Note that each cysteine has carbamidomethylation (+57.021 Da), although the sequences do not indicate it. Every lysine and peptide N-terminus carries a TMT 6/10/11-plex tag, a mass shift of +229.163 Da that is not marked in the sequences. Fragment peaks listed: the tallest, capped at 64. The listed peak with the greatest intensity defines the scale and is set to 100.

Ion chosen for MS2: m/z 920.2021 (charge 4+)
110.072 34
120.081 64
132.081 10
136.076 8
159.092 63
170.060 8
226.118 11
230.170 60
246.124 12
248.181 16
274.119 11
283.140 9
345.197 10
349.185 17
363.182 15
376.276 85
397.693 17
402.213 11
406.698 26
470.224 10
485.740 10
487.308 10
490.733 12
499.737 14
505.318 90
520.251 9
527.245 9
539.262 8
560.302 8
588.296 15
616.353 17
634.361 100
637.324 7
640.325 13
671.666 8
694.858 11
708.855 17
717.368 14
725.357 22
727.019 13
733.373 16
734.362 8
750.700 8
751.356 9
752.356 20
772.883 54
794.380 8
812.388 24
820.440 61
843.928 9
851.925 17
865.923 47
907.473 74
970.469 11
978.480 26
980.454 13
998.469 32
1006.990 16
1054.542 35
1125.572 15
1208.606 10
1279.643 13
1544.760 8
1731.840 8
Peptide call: DGWHSWPIAHQWPQGPSAVDAAFSWEEK
P(correct): 99%
Calculated mass: 3676.7893 Da
Error: -2.7 ppm
Cleavages seen: 19 of 27
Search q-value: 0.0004
From protein: Hemopexin (HPX, P02790)
Location: 290-317
Order not shown by the fragments: G2-W3, P7-I8, P13-Q14, P16-A21
Interpreted peaks: 110.072 immonium H, 120.081 immonium F, 159.092 immonium W, 226.118 int. PQ, 230.170 whole tag, 246.124 int. SW-CO, 274.119 int. SW, 283.140 int. PQG, 345.197 b1, 363.182 b4++, 376.276 y1, 397.693 b5-H2O++, 406.698 b5++, 470.224 int. PSAVD, 487.308 y2-H2O, 490.733 b6-H2O++, 499.737 b6++, 505.318 y2, 539.262 b7-H2O++, 560.302 a3, 588.296 b3, 616.353 y3-H2O, 634.361 y3, 640.325 b9++, 671.666 b15+++, 708.855 b10++, 725.357 b4, 733.373 int. PIAHQW, 772.883 b11++, 794.380 b5-H2O, 812.388 b5, 820.440 y4, 865.923 b12++, 907.473 y5, 970.469 a6, 978.480 b14++, 980.454 b6-H2O, 998.469 b6, 1006.990 b15++, 1054.542 y6, 1125.572 y7, 1208.606 b8, 1279.643 b9, 1544.760 b11

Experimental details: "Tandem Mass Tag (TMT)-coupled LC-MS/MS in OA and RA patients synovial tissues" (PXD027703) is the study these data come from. Organism of origin: Homo sapiens. Synovial tissue lysed in SDT buffer (SDS, Tris, DTT), trypsin digestion, TMT labelling, high pH reversed-phase fractionation into fractions, LC-MS/MS on Q Exactive. Sample details: run type: fraction series; material: synovial tissue; mixed groups: rheumatoid arthritis pools and osteoarthritis pools; extract: high pH reversed-phase peptide fraction. Cleaved with trypsin. Recorded with HCD fragmentation (instrument: Q Exactive).